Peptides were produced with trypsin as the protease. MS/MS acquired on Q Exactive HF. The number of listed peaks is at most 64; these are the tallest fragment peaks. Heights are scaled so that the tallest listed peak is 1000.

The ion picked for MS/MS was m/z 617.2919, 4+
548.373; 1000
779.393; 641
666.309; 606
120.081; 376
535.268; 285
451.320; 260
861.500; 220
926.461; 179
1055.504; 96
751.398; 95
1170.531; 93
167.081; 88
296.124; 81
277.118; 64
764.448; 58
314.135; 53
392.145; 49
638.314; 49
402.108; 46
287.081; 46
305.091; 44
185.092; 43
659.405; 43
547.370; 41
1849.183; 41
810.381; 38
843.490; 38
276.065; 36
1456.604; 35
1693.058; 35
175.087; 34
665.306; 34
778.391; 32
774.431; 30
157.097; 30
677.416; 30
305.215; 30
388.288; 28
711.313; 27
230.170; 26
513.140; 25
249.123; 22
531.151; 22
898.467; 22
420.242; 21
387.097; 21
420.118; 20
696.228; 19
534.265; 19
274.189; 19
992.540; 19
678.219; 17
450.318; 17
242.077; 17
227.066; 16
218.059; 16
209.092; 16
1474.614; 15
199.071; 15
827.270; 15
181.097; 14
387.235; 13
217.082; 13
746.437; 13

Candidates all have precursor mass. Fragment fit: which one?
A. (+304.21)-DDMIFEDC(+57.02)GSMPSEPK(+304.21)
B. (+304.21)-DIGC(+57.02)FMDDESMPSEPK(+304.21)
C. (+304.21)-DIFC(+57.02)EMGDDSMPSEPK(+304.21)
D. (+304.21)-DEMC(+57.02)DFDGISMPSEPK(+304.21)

A: (+304.21)-DDMIFEDC(+57.02)GSMPSEPK(+304.21).

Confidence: 99%
Ion assignments: 451.320 -> y1+ +K(+304.21) | 548.373 -> y2+ +P | 677.416 -> y3+ +E | 764.448 -> y4+ +S | 861.500 -> y5+ +P | 992.540 -> y6+ +M | 420.242 -> b1+ +(+304.21)-D | 535.268 -> b2+ +D | 666.309 -> b3+ +M | 779.393 -> b4+ +I | 926.461 -> b5+ +F | 1055.504 -> b6+ +E | 1170.531 -> b7+ +D | 1474.614 -> b10+ +C(+57.02)GS | 659.405 -> y3-H2O+ | 746.437 -> y4-H2O+ | 843.490 -> y5-H2O+ | 1456.604 -> b10-H2O+ | 638.314 -> a3+ | 751.398 -> a4+ | 898.467 -> a5+ | 157.097 -> int(PS-CO) | 167.081 -> int(PS-H2O) | 185.092 -> int(PS) | 199.071 -> int(SE-H2O) | 217.082 -> int(SE) | 218.059 -> int(C(+57.02)G) | 249.123 -> int(FE-CO) | 276.065 -> int(DC(+57.02)) | 277.118 -> int(FE) | 287.081 -> int(C(+57.02)GS-H2O) | 296.124 -> int(PSE-H2O) | 305.091 -> int(C(+57.02)GS) | 314.135 -> int(PSE) | 392.145 -> int(FED) | 420.118 -> int(DC(+57.02)GS) | 120.081 -> Imm-F | 305.215 -> intact tag